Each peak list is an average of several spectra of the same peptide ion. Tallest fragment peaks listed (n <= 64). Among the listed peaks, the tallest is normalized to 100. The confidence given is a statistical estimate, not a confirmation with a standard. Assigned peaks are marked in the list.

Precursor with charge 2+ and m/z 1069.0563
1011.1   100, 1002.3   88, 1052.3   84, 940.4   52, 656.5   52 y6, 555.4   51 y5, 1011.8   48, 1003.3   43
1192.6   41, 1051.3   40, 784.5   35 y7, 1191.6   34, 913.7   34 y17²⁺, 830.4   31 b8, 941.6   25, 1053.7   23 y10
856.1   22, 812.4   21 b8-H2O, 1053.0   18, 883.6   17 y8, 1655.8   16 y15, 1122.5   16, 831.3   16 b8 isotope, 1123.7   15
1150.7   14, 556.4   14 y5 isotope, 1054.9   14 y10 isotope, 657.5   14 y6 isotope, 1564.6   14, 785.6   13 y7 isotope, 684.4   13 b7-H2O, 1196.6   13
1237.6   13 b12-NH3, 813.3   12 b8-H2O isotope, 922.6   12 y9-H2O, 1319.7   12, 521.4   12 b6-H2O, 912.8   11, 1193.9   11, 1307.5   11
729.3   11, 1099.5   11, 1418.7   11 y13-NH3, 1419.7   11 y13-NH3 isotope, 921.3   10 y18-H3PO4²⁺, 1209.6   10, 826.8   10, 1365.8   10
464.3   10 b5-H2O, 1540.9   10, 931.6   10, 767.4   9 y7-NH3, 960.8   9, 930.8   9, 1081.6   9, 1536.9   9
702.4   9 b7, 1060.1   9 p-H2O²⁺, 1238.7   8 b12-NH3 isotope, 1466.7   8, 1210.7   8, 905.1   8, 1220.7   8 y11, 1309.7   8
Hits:
1. TPIGLGYQSS[Phospho]LGVQTPLGLR (70%)
2. TPIGLGYQS[Phospho]SLGVQTPLGLR (25%)
The site of the modification is ambiguous.

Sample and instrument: Material from Plasmodium falciparum was analysed. Spectra were acquired by CID fragmentation. Fragment masses are of low resolution, good to about 0.5 m/z.